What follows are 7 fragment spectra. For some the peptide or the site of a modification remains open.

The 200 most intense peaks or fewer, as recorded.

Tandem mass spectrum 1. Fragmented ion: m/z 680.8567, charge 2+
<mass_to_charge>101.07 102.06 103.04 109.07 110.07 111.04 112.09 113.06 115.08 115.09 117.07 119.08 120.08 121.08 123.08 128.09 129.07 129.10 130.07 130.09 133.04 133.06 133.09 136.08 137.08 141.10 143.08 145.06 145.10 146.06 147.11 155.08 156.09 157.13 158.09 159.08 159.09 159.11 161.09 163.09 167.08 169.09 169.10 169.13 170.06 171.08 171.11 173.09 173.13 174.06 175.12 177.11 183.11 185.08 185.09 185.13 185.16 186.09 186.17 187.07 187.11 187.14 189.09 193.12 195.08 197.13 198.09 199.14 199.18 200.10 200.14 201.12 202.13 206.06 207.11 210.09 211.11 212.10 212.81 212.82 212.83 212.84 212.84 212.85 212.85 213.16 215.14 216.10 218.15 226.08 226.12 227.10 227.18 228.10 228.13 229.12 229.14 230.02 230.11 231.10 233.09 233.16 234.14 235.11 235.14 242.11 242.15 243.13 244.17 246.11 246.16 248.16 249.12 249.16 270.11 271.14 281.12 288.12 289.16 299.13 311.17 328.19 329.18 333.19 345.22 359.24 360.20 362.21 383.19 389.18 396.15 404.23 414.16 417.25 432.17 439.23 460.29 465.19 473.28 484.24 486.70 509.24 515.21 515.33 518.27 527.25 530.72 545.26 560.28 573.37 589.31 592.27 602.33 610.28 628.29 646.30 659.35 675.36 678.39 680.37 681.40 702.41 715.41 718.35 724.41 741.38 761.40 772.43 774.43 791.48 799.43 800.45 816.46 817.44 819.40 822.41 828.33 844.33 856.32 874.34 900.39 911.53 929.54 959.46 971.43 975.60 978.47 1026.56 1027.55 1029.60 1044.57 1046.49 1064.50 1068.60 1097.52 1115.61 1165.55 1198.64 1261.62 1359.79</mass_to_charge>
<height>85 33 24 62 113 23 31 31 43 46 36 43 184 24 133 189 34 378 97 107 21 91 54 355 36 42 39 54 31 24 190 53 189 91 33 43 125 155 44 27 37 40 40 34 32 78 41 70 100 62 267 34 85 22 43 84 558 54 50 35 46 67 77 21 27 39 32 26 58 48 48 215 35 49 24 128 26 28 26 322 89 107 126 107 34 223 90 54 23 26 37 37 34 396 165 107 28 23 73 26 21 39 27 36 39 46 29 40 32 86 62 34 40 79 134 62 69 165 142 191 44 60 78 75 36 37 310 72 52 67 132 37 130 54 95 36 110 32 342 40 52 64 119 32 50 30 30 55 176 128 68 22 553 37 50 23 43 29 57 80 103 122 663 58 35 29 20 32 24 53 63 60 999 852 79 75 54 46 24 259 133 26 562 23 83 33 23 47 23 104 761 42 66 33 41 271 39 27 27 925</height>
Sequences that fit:
#1 GSTADLTLEIANR 0.99
PTMs: none
Calculated mass: 1359.6994 Da
Cleavages seen: 11 of 12
Ion assignments: {"816.46": "y7+", "1044.57": "y9+", "715.41": "y6+", "929.54": "y8+", "602.33": "y5+", "228.10": "b3-H2O+", "473.28": "y4+", "360.20": "y3+", "1115.61": "y10+", "175.12": "y1+", "299.13": "b4-H2O+", "288.12": "internal TAD", "289.16": "y2+", "270.11": "internal TAD-H2O", "414.16": "b5-H2O+", "432.17": "b5+", "246.11": "b3+", "799.43": "y7-NH3+", "545.26": "b6+", "145.06": "b2+", "628.29": "b7-H2O+", "1026.56": "y9-H2O+", "117.07": "a2+", "102.06": "imm E", "158.09": "y1-NH3+", "112.09": "imm R-NH3", "527.25": "b6-H2O+", "741.38": "b8-H2O+", "1198.64": "y11-H2O+", "911.53": "y8-H2O+", "1027.55": "y9-NH3+", "646.30": "b7+"}

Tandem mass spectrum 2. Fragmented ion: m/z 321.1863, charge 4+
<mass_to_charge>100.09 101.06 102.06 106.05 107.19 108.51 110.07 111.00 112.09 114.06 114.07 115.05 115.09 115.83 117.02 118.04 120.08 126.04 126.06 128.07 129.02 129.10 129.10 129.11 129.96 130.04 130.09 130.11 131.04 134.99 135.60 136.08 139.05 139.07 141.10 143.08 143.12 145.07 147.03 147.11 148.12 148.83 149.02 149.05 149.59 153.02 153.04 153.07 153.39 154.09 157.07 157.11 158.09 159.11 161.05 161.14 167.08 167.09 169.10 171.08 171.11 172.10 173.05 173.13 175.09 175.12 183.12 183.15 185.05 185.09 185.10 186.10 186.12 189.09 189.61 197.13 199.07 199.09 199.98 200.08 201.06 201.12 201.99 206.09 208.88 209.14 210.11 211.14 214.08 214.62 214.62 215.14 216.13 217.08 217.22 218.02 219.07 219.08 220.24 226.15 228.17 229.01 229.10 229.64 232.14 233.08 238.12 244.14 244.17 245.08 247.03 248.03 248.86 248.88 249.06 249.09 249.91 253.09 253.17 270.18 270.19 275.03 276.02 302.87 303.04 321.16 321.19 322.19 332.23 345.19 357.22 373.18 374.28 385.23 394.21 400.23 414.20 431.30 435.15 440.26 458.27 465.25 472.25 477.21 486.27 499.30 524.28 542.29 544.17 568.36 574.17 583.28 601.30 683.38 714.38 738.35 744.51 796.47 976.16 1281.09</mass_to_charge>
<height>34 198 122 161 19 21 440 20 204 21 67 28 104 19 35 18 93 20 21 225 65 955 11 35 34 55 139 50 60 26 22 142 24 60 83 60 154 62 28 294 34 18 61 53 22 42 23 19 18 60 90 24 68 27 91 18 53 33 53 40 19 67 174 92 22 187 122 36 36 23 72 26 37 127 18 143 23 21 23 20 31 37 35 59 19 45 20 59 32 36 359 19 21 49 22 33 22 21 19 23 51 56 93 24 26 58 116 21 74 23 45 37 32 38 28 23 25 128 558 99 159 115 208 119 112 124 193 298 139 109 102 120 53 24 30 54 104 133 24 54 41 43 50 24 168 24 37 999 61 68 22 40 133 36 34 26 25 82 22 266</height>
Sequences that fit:
#1 LRSEIDHVK[Carbamidomethyl]K 0.75
#2 other 0.25
Ion assignments: {"129.10": "y1-H2O+", "253.17": "b2-NH3+", "110.07": "imm H", "147.11": "y1+", "112.09": "imm R-NH3", "321.19": "prec++++", "486.27": "b4+", "270.19": "b2+", "332.23": "y2+", "130.09": "y1-NH3+", "431.30": "y3+", "102.06": "imm E", "373.18": "internal RSE", "357.22": "b3+", "796.47": "y6+", "568.36": "y4+", "465.25": "internal IDHV", "458.27": "a4+", "683.38": "y5+", "129.11": "imm R", "148.12": "y1+ isotope", "714.38": "b6+", "135.60": "b2++"}

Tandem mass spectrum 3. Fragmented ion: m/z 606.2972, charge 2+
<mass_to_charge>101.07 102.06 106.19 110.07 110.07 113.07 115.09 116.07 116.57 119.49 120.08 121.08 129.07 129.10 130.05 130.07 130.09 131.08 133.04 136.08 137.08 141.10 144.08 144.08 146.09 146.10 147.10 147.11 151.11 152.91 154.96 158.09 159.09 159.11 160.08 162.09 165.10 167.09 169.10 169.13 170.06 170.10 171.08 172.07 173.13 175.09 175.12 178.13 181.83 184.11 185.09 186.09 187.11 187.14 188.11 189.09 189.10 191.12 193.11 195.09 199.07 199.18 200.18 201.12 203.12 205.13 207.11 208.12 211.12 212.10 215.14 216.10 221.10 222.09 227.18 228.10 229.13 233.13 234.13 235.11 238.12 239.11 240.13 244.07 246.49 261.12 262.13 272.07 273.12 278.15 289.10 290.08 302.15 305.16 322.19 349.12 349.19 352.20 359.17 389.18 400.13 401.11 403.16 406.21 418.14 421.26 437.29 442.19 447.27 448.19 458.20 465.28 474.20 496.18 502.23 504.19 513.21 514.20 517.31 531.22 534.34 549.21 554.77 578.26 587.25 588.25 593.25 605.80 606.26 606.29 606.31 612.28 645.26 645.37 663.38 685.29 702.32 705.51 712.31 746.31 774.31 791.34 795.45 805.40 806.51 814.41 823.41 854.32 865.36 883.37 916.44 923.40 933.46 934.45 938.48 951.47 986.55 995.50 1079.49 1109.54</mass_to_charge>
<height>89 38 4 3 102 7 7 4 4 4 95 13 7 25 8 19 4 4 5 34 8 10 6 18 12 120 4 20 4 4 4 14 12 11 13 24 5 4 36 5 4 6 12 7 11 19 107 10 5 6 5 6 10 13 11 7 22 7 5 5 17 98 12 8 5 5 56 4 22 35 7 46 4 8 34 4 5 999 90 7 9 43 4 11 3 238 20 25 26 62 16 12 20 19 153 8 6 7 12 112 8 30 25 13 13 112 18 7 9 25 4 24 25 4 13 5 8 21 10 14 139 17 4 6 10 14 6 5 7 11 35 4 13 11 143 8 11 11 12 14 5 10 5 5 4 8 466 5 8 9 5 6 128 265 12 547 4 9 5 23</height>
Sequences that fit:
#1 [Delta:H(2)C(2)]-SFQC[Carbamidomethyl]ELVFR 0.80
#2 other 0.20
Ion assignments: {"233.13": "a2+", "951.47": "y7+", "823.41": "y6+", "934.45": "y7-NH3+", "261.12": "b2+", "322.19": "y2+", "663.38": "y5+", "534.34": "y4+", "933.46": "y7-H2O+", "389.18": "b3+", "421.26": "y3+", "175.12": "y1+", "120.08": "imm F", "234.13": "a2+ isotope", "101.07": "imm Q", "102.06": "imm E", "403.16": "internal C[Carbamidomethyl]EL", "272.07": "internal C[Carbamidomethyl]E-H2O", "262.13": "b2+ isotope", "305.16": "y2-NH3+", "549.21": "b4+", "289.10": "internal QC[Carbamidomethyl]", "531.22": "internal QC[Carbamidomethyl]EL", "158.09": "y1-NH3+", "502.23": "internal C[Carbamidomethyl]ELV", "121.08": "imm F isotope", "418.14": "internal QC[Carbamidomethyl]E", "290.08": "internal C[Carbamidomethyl]E", "645.37": "y5-H2O+", "791.34": "b6+", "517.31": "y4-NH3+", "400.13": "internal QC[Carbamidomethyl]E-H2O", "805.40": "y6-H2O+", "774.31": "b6-NH3+", "133.04": "imm C(cam)"}

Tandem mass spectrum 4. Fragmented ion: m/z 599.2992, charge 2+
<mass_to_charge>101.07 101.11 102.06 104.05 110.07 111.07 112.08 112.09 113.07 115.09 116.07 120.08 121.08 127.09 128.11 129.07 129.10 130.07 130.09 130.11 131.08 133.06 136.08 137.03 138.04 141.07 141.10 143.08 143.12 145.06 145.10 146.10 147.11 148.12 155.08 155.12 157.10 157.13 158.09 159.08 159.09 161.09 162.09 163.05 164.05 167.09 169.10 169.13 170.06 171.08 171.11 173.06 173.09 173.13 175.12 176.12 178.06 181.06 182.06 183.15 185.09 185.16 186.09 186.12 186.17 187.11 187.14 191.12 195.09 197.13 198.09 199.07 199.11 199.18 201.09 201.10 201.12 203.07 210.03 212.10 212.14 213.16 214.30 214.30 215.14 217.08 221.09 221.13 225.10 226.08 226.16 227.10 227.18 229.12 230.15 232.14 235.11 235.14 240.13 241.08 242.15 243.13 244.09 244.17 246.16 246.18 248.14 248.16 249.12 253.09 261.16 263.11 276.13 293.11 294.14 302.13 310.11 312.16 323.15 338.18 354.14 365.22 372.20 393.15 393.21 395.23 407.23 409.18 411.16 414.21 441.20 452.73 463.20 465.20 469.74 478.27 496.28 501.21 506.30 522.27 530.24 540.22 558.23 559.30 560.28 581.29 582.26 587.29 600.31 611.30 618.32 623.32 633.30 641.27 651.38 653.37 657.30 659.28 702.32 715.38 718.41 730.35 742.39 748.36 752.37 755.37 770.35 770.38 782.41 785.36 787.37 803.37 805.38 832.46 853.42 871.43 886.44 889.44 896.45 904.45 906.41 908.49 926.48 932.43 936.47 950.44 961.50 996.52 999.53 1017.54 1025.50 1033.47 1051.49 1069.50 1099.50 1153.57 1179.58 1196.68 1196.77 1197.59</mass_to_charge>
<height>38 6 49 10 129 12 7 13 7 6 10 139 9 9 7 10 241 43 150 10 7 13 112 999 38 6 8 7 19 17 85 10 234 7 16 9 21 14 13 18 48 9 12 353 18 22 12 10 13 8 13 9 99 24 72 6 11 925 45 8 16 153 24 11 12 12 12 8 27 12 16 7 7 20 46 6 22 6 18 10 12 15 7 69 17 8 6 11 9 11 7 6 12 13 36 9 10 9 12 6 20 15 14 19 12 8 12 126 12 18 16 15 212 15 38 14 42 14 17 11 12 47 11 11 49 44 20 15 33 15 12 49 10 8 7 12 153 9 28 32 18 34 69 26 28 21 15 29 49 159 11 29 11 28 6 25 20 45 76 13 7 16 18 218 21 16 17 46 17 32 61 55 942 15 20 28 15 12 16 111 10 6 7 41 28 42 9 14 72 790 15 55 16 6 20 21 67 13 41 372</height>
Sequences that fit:
#1 TAENEFVM[Oxidation]LK 0.80
#2 other 0.20
Ion assignments: {"129.10": "y1-H2O+", "147.11": "y1+", "130.09": "y1-NH3+", "120.08": "imm F", "173.09": "b2+", "145.10": "a2+", "1033.47": "b9-H2O+", "102.06": "imm E", "506.30": "y4+", "653.37": "y5+", "407.23": "y3+", "782.41": "y6+", "155.08": "b2-H2O+", "896.45": "y7+", "832.46": "y7-CH4SO+", "1025.50": "y8+", "302.13": "b3+", "130.11": "y1-H2O+ isotope", "104.05": "imm M", "146.10": "a2+ isotope", "961.50": "y8-CH4SO+", "121.08": "imm F isotope", "718.41": "y6-CH4SO+", "148.12": "y1+ isotope", "101.11": "imm K"}

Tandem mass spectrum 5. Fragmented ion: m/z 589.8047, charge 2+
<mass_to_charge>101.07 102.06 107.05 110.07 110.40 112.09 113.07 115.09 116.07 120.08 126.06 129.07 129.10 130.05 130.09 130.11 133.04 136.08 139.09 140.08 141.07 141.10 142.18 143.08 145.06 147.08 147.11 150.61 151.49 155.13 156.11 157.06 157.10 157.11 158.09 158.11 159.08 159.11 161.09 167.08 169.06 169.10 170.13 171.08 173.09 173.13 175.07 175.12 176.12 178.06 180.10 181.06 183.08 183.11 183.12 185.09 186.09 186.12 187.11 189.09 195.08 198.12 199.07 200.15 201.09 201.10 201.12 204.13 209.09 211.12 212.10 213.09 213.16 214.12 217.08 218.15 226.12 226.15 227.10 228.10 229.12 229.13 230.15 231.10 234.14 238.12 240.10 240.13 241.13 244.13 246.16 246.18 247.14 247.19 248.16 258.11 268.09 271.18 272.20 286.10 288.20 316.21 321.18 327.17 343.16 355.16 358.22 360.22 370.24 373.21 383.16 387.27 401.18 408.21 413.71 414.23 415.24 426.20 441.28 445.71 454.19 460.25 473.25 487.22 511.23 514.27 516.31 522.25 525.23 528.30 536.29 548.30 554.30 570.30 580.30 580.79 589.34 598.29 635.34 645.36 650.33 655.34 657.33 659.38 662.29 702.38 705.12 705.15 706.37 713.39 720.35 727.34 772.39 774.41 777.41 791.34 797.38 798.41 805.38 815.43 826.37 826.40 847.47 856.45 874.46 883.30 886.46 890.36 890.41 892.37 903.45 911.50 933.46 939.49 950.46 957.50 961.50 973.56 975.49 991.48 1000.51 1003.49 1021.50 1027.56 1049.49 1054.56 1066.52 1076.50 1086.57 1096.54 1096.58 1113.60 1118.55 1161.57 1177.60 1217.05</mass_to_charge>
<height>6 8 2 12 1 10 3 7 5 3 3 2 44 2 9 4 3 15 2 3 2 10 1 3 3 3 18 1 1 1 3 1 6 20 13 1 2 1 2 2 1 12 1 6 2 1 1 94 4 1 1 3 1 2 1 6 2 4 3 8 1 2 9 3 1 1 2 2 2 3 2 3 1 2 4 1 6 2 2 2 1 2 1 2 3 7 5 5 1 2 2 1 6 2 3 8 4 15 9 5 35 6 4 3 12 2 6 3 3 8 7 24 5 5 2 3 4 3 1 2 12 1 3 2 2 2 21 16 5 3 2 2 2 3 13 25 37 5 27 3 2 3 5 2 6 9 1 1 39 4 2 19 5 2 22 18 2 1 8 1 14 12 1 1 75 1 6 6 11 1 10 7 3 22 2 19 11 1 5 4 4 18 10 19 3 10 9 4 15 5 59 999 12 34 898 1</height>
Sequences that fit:
#1 RAASM[Oxidation]EEVLR selected as M+1 0.85
#2 other 0.15
PTMs: oxidation on M5
Calculated mass: 1176.5921 Da
Cleavages seen: 7 of 9
Ion assignments: {"1177.60": "prec+", "175.12": "y1+", "288.20": "y2+", "580.79": "prec-NH3++", "387.27": "y3+", "939.49": "b9-CH4SO+", "516.31": "y4+", "157.11": "y1-H2O+", "727.34": "b7-CH4SO+", "957.50": "y9-CH4SO+", "1003.49": "b9+", "791.34": "b7+", "271.18": "y2-NH3+", "580.30": "prec-H2O++", "158.09": "y1-NH3+", "826.40": "b8-CH4SO+", "890.41": "b8+", "112.09": "imm R-NH3", "1021.50": "y9+", "102.06": "imm E", "662.29": "b6+", "886.46": "y8-CH4SO+", "975.49": "a9+", "598.29": "b6-CH4SO+", "176.12": "y1+ isotope", "370.24": "y3-NH3+", "645.36": "y5+", "211.12": "b2-NH3+", "200.15": "a2+", "445.71": "b8++", "950.46": "y8+", "815.43": "y7-CH4SO+", "158.11": "y1-H2O+ isotope"}

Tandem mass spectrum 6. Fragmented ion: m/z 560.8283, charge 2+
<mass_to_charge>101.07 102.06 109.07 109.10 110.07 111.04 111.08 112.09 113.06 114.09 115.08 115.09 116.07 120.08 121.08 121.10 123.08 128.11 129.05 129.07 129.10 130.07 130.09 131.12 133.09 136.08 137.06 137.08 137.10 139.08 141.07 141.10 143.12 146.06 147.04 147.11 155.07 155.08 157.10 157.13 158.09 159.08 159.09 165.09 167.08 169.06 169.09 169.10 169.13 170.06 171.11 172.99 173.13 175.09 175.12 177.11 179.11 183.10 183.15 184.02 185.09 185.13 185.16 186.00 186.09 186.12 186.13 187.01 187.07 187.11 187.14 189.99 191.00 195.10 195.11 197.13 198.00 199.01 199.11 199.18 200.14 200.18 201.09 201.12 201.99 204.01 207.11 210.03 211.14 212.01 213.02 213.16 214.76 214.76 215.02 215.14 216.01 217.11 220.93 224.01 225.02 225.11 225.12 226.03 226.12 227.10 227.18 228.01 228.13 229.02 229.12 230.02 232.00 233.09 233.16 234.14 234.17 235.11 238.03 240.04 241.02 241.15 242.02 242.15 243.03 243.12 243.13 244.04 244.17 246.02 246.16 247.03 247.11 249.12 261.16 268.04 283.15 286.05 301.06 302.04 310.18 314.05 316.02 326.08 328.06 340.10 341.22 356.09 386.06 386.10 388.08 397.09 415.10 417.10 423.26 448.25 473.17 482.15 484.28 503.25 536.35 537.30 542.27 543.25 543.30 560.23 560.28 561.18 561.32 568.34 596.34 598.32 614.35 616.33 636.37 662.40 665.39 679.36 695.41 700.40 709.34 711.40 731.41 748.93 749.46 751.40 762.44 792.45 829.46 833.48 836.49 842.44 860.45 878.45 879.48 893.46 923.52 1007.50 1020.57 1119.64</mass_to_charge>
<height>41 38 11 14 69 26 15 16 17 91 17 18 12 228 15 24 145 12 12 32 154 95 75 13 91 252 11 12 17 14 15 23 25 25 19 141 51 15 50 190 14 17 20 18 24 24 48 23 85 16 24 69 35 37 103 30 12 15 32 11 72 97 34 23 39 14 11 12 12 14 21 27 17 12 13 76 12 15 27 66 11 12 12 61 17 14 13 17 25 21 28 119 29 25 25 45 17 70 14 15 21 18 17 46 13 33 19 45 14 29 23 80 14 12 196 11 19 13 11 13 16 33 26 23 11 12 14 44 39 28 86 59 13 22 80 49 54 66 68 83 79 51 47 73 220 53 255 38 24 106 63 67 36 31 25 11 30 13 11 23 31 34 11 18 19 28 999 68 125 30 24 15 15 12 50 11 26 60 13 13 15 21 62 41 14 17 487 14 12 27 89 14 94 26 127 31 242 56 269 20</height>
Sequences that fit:
#1 VPSSLVNIYK selected as M+1 0.99
PTMs: none
Calculated mass: 1118.6336 Da
Cleavages seen: 9 of 9
Ion assignments: {"1020.57": "y9+", "136.08": "imm Y", "923.52": "y8+", "129.10": "y1-H2O+", "147.11": "y1+", "836.49": "y7+", "169.13": "a2+", "310.18": "y2+", "197.13": "b2+", "130.09": "y1-NH3+", "636.37": "y5+", "537.30": "y4+", "423.26": "y3+", "1119.64": "prec+", "749.46": "y6+", "137.08": "imm Y isotope", "484.28": "b5+"}

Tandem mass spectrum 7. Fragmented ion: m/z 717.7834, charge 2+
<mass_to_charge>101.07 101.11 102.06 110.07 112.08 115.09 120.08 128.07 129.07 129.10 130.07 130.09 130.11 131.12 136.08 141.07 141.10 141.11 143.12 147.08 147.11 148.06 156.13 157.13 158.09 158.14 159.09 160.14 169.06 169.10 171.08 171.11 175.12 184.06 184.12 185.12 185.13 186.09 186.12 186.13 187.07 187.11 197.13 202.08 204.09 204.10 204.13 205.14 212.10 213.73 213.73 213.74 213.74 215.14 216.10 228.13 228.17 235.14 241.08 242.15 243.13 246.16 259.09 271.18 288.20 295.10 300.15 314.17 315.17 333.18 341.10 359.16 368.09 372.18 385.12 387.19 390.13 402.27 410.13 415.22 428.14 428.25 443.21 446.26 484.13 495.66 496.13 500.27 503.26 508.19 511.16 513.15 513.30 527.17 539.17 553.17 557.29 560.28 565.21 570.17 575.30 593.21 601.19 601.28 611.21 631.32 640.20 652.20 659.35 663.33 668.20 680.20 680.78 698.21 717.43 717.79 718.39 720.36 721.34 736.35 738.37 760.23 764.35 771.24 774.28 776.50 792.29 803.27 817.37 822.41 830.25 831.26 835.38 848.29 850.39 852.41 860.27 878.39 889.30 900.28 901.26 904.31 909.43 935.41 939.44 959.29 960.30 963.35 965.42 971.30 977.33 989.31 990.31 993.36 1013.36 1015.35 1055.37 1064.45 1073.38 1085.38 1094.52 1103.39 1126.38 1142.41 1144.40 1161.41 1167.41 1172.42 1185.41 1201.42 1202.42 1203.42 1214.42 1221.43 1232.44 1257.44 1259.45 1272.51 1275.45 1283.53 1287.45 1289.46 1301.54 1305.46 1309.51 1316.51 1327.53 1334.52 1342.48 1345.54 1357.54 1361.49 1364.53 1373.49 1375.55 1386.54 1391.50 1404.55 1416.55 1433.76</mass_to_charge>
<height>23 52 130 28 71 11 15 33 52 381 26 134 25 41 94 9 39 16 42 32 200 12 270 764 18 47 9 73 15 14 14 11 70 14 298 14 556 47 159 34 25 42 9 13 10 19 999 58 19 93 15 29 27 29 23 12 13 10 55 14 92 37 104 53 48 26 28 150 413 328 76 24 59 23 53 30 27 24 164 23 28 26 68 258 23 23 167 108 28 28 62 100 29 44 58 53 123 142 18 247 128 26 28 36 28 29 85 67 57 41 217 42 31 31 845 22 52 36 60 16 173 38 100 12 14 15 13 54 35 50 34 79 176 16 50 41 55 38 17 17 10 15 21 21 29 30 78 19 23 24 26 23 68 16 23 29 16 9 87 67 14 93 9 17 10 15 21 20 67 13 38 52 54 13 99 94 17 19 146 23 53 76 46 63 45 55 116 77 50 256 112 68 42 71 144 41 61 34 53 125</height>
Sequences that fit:
#1 ALEESNYELEGK, carrying an iron(III) ion in place of three protons (+52.911 Da) at an undetermined site 0.90
Ion assignments: {"204.13": "y2+", "157.13": "a2+", "185.13": "b2+", "315.17": "y3-H2O+", "129.10": "y1-H2O+", "333.18": "y3+", "446.26": "y4+", "147.11": "y1+", "835.38": "y7-NH3+", "738.37": "y6+", "496.13": "b4+", "186.12": "y2-H2O+", "314.17": "b3+", "130.09": "y1-NH3+", "102.06": "imm E", "575.30": "y5+", "557.29": "y5-H2O+", "1232.44": "y10-H2O+", "136.08": "imm Y", "1103.39": "y9-H2O+", "243.13": "internal LE", "721.34": "y6-NH3+", "205.14": "y2+ isotope", "860.27": "b7+", "101.11": "imm K", "158.14": "a2+ isotope", "187.11": "y2-NH3+", "852.41": "y7+", "720.36": "y6-H2O+", "186.13": "b2+ isotope", "215.14": "internal LE-CO", "939.44": "y8+", "300.15": "internal LEG", "428.25": "y4-H2O+", "130.11": "y1-H2O+ isotope", "187.07": "internal EG", "971.30": "b8-H2O+", "372.18": "internal ELE", "989.31": "b8+", "169.06": "internal EG-H2O", "202.08": "internal SN"}

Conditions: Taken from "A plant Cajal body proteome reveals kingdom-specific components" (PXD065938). The specimen is from Nicotiana benthamiana. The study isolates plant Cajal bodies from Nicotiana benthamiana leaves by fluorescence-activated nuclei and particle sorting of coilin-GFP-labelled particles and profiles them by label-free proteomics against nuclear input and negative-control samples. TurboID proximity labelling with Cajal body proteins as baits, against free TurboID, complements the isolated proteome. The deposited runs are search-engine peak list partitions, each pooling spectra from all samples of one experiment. Digested with trypsin. The peak lists were processed by MaxQuant, which moves fragments of known charge to their 1+ m/z.